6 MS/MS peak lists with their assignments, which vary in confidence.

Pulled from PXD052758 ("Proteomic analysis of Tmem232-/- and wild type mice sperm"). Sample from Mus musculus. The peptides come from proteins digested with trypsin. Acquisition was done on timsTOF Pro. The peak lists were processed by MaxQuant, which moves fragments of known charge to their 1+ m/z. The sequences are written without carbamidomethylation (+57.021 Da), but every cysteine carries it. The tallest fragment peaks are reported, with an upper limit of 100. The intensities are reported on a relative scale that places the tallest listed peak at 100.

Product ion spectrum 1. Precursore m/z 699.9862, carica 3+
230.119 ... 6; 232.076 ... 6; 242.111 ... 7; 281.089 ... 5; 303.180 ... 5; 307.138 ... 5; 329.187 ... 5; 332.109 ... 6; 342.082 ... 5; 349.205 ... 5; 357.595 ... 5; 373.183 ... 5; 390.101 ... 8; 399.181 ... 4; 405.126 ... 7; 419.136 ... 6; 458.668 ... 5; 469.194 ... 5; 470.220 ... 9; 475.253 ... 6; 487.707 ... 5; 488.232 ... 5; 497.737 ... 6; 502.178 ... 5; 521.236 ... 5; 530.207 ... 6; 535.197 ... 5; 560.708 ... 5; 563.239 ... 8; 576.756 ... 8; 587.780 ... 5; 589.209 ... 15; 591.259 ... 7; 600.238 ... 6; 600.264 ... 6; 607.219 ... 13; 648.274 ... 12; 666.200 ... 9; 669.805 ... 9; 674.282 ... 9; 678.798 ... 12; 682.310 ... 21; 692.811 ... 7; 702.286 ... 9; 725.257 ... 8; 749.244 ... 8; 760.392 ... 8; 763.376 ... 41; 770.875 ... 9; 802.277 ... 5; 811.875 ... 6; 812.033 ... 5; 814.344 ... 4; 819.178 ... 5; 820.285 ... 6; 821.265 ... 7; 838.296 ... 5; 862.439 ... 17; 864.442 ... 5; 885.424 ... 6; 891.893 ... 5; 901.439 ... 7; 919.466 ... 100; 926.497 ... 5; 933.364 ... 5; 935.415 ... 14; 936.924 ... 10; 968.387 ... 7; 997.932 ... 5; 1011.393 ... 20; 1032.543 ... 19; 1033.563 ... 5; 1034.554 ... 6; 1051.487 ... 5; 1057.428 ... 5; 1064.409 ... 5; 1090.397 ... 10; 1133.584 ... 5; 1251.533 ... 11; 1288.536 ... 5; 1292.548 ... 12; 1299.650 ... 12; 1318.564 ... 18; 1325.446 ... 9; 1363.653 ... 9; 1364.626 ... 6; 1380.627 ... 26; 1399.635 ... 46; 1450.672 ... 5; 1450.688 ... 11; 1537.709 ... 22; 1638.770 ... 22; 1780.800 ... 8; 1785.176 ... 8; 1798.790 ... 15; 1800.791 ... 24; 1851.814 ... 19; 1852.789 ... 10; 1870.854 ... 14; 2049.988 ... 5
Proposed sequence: DLACTSSDDTIGVCNDVKK (prob. 99%)
PTMs: only the fixed ones
Bonds covered: 11 of 18
Assignments:
* 919.466 = y8
* 763.376 = y6
* 1537.709 = y14
* 1638.770 = y15
* 1851.814 = y17-H2O
* 1032.543 = y9
* 862.439 = y7
* 1798.790 = y16
* 935.415 = y17^2+
* 648.274 = b6
* 1450.688 = y13
* 1852.789 = y17-NH3
* 1363.653 = y12
* 1780.800 = y16-H2O
* 901.439 = y8-H2O
* 405.126 = int(SSDD)
* 600.264 = y16^3+
* 332.109 = int(DDT)
* 373.183 = y6-H2O^2+
* 1133.584 = y10

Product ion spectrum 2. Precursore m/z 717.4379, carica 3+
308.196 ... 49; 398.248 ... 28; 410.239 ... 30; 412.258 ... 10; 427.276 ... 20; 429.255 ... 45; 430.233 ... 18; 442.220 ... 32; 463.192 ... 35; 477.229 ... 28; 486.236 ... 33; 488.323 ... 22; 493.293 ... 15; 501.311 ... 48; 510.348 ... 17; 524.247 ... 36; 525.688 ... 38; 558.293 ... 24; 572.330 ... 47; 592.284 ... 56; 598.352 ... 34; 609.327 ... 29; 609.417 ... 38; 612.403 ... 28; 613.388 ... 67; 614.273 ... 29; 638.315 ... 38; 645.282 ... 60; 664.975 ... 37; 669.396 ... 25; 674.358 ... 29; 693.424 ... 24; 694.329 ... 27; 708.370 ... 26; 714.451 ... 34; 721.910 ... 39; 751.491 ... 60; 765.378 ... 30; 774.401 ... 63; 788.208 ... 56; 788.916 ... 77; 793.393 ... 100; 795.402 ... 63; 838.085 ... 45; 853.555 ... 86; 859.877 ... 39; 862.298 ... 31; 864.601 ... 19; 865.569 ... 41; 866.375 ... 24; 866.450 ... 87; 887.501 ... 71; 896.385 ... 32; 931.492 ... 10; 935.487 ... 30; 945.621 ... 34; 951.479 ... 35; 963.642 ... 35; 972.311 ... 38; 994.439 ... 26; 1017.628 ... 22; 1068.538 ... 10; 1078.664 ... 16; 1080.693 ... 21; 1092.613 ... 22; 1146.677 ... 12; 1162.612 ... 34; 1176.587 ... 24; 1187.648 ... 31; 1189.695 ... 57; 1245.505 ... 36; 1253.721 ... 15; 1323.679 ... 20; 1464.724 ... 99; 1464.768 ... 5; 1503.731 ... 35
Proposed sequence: KLLGTVIQYGNVIQLLHLK (prob. 90%)
PTMs: none
Bonds covered: 5 of 18
Assignments:
* 853.555 = b8
* 751.491 = y6
* 963.642 = y8
* 612.403 = b6
* 427.276 = b8^2+
* 510.348 = y4

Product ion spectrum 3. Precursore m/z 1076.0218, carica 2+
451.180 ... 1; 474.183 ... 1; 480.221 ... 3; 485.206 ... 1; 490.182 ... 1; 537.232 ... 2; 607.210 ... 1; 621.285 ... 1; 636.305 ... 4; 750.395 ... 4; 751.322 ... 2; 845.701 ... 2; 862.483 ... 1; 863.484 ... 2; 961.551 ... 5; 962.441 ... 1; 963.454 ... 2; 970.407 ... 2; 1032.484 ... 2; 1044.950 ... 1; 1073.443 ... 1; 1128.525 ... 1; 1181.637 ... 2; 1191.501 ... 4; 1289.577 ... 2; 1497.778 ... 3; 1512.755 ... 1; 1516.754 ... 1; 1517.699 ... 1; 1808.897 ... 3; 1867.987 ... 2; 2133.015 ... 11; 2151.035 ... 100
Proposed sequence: NLDHGVLLVGYGYEGTDSNK (prob. 90%)
PTMs: none
Bonds covered: 9 of 19
Assignments:
* 2151.035 = precursor
* 961.551 = b9
* 636.305 = b6
* 1808.897 = y17
* 480.221 = b4
* 537.232 = b5
* 1289.577 = y12
* 970.407 = y9
* 1181.637 = b11
* 1512.755 = b14-H2O
* 862.483 = b8
* 621.285 = y6
* 962.441 = y18^2+

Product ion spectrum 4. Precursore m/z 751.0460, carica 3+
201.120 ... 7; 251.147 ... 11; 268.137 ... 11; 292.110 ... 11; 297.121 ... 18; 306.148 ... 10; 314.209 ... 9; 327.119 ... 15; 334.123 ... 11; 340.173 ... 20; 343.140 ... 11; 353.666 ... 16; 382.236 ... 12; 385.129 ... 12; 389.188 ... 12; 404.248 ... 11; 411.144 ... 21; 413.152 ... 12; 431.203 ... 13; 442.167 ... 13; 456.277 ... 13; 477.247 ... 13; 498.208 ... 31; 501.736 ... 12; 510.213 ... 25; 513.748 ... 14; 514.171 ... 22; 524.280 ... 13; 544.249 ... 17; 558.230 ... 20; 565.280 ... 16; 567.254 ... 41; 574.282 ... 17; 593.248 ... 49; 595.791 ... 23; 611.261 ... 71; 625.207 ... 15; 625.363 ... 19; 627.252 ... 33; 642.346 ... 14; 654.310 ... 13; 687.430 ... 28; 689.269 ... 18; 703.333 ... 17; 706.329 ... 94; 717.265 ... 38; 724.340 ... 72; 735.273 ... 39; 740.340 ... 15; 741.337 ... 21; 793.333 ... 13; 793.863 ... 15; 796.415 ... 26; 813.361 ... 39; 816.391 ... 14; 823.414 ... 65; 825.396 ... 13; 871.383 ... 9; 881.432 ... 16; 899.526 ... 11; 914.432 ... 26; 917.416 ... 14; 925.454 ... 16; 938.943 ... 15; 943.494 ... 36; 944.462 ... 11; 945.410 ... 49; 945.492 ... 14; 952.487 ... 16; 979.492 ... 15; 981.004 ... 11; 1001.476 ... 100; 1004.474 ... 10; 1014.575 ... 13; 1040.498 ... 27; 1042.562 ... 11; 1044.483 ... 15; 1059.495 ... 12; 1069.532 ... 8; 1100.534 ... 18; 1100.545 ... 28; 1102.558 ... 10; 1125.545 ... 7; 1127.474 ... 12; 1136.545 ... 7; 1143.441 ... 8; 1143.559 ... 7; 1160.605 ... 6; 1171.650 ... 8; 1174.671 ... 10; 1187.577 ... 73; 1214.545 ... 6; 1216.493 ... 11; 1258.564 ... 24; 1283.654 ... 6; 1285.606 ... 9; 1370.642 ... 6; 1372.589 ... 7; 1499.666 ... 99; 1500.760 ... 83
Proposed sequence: [Acetyl]-AHCVTLVQLSVSCEHLIDK (prob. 99%)
PTMs: acetylation on the N-terminus
Bonds covered: 12 of 18
Assignments:
* 1001.476 = y8
* 706.329 = b6-H2O
* 1187.577 = y10
* 724.340 = b6
* 611.261 = b5
* 823.414 = b7
* 593.248 = b5-H2O
* 1100.545 = y9
* 914.432 = y7
* 510.213 = b4
* 514.171 = int(SCEH)
* 411.144 = b3
* 625.363 = y5
* 353.666 = b6-H2O^2+
* 938.943 = b16^2+
* 1044.483 = b18-NH3^2+
* 314.209 = int(VTL)
* 1069.532 = y18^2+
* 1283.654 = y11-NH3

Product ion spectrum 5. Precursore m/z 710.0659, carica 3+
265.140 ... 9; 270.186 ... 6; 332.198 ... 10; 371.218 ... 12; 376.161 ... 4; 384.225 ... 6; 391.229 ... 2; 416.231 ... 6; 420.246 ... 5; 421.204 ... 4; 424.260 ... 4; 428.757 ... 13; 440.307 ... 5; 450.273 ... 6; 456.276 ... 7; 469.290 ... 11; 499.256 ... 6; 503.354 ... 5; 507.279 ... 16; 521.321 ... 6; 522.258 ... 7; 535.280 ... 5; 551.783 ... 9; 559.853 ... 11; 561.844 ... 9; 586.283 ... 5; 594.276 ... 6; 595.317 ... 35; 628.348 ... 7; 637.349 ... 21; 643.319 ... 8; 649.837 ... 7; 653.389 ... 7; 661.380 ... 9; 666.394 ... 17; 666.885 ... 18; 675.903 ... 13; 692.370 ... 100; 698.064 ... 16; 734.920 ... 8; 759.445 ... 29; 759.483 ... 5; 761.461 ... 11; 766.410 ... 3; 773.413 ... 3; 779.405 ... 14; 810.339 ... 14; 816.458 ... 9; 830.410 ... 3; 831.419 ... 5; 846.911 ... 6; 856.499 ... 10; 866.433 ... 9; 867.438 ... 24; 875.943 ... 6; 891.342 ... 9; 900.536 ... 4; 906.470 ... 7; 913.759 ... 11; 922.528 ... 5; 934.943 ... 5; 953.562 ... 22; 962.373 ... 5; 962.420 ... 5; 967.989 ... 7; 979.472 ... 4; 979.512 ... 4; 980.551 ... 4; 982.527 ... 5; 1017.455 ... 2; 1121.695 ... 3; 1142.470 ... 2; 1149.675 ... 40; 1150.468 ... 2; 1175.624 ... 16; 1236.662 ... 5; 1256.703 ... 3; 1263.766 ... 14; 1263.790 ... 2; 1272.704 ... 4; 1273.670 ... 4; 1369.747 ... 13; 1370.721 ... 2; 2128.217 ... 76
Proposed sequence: RIPTPPPPPPVLSSPPPPER (prob. 90%)
PTMs: none
Bonds covered: 8 of 19
Assignments:
* 692.370 = y6
* 1149.675 = b11
* 595.317 = y5
* 759.445 = b7
* 953.562 = b9
* 666.885 = b13-NH3^2+
* 666.394 = b13-H2O^2+
* 1175.624 = y11
* 779.405 = y7
* 1369.747 = y13
* 428.757 = b8^2+
* 371.218 = b7-H2O^2+
* 856.499 = b8
* 866.433 = y8
* 628.348 = y12-NH3^2+
* 420.246 = b8-NH3^2+
* 979.512 = y9
* 421.204 = int(PPPE)
* 1272.704 = y12
* 773.413 = y15-H2O^2+
* 391.229 = int(PPPV)

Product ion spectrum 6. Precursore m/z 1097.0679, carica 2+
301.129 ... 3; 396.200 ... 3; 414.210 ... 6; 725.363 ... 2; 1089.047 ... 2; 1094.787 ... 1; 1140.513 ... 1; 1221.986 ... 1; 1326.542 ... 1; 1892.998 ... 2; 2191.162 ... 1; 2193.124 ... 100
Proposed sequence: HYLPLSSILDTLDVMAYNK (prob. 60%)
Assignments:
* 2193.124 = precursor
* 414.210 = b3
* 396.200 = b3-H2O
* 301.129 = b2
* 1892.998 = y17
* 725.363 = y6